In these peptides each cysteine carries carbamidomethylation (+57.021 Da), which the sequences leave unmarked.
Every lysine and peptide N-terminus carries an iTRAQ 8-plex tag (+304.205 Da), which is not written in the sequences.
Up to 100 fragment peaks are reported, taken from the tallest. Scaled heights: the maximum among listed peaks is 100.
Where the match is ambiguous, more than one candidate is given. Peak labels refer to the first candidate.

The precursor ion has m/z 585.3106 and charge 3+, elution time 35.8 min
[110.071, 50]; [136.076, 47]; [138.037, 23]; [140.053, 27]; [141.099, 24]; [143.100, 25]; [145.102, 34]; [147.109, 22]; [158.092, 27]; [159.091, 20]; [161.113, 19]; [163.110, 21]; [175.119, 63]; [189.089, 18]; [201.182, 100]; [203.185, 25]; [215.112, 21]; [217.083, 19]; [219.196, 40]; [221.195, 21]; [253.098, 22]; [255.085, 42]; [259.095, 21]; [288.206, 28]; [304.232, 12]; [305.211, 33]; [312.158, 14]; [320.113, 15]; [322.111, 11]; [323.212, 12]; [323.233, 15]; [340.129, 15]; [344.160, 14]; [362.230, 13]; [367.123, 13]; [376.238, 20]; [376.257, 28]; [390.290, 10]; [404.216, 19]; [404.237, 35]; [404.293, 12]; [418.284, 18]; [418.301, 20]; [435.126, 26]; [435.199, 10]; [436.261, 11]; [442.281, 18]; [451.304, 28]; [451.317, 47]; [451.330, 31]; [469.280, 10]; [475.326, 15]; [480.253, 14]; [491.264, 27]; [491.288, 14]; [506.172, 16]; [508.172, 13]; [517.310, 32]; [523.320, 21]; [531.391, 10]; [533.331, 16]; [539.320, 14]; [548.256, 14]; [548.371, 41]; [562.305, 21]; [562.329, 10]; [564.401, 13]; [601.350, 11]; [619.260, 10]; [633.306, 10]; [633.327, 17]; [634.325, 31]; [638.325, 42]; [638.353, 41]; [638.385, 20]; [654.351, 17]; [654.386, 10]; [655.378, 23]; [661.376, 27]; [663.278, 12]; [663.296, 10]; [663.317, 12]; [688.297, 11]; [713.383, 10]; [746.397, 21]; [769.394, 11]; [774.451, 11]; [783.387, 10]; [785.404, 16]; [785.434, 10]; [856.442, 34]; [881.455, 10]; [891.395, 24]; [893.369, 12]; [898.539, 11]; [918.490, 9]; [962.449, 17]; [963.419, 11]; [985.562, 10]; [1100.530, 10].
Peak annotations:
- y1, 175.119
- y5, 517.310
- y7, 769.394
- y8, 856.442
- b1, 376.257
- b2, 523.320
- b3, 638.353
- b4, 785.404
- y1-NH3, 158.092
- Imm-H, 110.071
- whole tag, 305.211
Proposed peptide: AFDFISDHIASAR
Probability: 99%
Modifications: only the fixed ones | Calculated mass: 1752.9102 Da | Precursor mass error: -0.1 ppm | Explained intensity: 17% | Backbone bonds with an ion: 8 of 12 | Observed mass: 1752.910 Da

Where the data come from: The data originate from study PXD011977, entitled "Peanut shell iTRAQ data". This one is from Arachis hypogaea. Digestion of the proteins employed trypsin. MS/MS acquired on TripleTOF 5600.